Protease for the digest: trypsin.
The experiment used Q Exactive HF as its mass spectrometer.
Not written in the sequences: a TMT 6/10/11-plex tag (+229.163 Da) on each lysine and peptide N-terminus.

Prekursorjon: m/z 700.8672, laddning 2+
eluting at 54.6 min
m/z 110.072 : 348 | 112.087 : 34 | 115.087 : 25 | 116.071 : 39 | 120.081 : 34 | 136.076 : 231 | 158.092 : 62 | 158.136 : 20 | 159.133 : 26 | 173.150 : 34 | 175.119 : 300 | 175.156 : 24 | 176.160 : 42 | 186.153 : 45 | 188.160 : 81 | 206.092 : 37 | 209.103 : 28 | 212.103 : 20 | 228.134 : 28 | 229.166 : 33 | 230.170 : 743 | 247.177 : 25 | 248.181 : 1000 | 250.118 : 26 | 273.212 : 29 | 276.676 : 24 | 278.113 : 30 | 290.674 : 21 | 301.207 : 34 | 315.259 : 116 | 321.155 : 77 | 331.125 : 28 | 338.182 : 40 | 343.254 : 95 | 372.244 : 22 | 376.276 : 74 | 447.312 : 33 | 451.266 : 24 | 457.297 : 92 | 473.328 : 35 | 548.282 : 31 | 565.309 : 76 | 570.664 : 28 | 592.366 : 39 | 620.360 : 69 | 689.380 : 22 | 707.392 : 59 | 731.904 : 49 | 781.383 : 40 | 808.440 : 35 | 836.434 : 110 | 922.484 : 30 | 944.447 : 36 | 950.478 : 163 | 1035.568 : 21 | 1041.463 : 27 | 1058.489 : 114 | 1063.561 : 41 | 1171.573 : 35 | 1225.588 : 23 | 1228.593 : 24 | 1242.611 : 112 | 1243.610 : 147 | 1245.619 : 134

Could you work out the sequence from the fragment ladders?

At charge 2+, a precursor m/z of 700.8672 gives a neutral mass of 1399.720 Da.

y series, read from the C-terminus, beginning at water plus a proton (19.018):
y1 175.119: +156.101 = R
y2 338.182: +163.063 = Y
y3 451.266: +113.084 = L/I
y4 565.309: +114.043 = N
y6 781.383: +216.074 = possibly C + L/I, or D + T, or E + S (order not shown)
y7 944.447: +163.064 = Y
y8 1058.489: +114.042 = N
Interval from the last y ion to the full peptide (MH+): 342.24 = L/I with the terminal +229.16

The b-ion series, read from the N-terminus, with a start of 1.007 (one proton):
b1 343.254: +342.247 = L/I with the terminal +229.16
b2 457.297: +114.043 = N
b3 620.360: +163.063 = Y
b4 707.392: +87.032 = S
b5 836.434: +129.042 = E
b6 950.478: +114.044 = N
b7 1063.561: +113.083 = L/I
Taking water and the last b ion from MH+ leaves 319.16 = possibly R + Y (order not shown)

INYSENLYR matches; calculated mass 1399.730 Da. Telling L from I takes more than these masses.

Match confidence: very high
Assigned peaks: immonium R-NH3 at 112.09, immonium Y at 136.08, y1-NH3 at 158.09, y1 at 175.12, intact tag at 230.17, a1 at 315.26, y2-NH3 at 321.16, SEN internal at 331.13, y2 at 338.18, b1 at 343.25, y3 at 451.27, b2 at 457.30, y4-NH3 at 548.28, y4 at 565.31, a3 at 592.37, b3 at 620.36, b4-H2O at 689.38, b4 at 707.39, y6 at 781.38, a5 at 808.44, b5 at 836.43, a6 at 922.48, y7 at 944.45, b6 at 950.48, a7 at 1035.57, y8-NH3 at 1041.46, y8 at 1058.49, b7 at 1063.56